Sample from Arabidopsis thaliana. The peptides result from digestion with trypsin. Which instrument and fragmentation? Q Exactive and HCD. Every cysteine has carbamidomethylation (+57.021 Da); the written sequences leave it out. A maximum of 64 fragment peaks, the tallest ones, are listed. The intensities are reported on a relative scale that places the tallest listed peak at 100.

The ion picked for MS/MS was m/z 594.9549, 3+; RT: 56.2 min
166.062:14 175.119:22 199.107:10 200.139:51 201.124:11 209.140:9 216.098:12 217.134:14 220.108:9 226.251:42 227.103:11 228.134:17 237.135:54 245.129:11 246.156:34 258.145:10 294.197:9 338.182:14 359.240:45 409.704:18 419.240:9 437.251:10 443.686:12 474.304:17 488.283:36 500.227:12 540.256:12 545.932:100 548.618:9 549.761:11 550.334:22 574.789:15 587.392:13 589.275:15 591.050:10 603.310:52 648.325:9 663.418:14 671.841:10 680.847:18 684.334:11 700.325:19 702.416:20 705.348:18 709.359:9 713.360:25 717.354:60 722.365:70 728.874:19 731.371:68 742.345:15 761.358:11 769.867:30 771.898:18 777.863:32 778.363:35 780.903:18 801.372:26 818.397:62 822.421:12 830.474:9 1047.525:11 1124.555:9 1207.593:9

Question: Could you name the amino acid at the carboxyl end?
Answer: That is lysine (K).

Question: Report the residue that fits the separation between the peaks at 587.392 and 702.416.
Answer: Observed 115.024, residue mass 115.027, matched to aspartate (D).

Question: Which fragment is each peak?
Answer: 217.134 is a2, 245.129 is b2, 258.145 is y2-NH3, 294.197 is y5(2+), 474.304 is y4, 545.932 is y14(3+), 574.789 is y10(2+), 587.392 is y5, 589.275 is precursor-NH3(3+), 648.325 is y11(2+), 702.416 is y6, 705.348 is y12(2+), 761.358 is y13-NH3(2+), 769.867 is y13(2+), 818.397 is y14(2+), 830.474 is y7, 1047.525 is y9

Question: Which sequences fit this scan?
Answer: FPENFTGCQDLAKQK (very strong)
Another precursor seems to contribute: VHTVLISTQHDETVTNDEIAR, charge 4, m/z 595.30; its peaks: 175.119 is y1, 237.135 is b2, 246.156 is y2, 338.182 is b3, 359.240 is y3, 437.251 is b4, 488.283 is y4, 550.334 is b5, 603.310 is y5, 663.418 is b6, 717.354 is y6